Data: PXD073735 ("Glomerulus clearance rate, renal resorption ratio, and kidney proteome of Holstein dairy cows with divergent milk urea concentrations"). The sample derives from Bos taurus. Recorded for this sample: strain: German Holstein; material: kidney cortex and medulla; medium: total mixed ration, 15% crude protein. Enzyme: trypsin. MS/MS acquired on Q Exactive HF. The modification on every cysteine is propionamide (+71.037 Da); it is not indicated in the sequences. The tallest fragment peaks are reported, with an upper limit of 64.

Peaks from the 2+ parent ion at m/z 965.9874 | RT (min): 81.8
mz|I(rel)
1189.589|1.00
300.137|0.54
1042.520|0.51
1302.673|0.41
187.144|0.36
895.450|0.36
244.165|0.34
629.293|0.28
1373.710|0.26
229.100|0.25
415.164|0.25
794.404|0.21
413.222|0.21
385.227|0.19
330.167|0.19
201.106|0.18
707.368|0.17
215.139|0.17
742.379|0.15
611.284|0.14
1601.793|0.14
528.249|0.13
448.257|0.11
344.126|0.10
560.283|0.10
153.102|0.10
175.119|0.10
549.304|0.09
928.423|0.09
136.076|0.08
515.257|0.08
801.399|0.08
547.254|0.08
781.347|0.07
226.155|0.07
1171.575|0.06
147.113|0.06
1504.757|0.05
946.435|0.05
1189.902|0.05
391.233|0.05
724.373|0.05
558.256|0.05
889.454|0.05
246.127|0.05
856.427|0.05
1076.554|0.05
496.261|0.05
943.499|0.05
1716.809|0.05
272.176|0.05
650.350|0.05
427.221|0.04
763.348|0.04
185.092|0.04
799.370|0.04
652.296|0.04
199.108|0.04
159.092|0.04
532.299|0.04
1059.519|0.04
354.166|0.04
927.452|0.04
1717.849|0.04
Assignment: TLDPMAIFFTSGTTGFPK
Probability correct: 99%
Modified residues: none | Chemical formula: C90H135N19O26S | Explained intensity: 79% | Backbone bonds with an ion: 16 of 17 | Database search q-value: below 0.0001 | Protein match: Acyl-coenzyme A synthetase ACSM1, mitochondrial (ACSM1, Q9BEA2) | Protein positions: 217-234 | Taxon: Bos taurus | Neutral mass: 1929.960 Da
Fragment matches:
147.113: y1
187.144: a2
201.106: int PM-CO
215.139: b2
226.155: y2-H2O
229.100: int PM
244.165: y2
300.137: int PMA
330.167: b3
344.126: int DPM
391.233: y3
413.222: int PMAI
415.164: int DPMA
427.221: b4
448.257: y4
549.304: y5
558.256: b5
611.284: b6-H2O
629.293: b6
650.350: y6
707.368: y7
724.373: b7-H2O
742.379: b7
794.404: y8
801.399: y15^2
889.454: b8
895.450: y9
1042.520: y10
1171.575: y11-H2O
1189.589: y11
1302.673: y12
1373.710: y13
1504.757: y14
1601.793: y15
1716.809: y16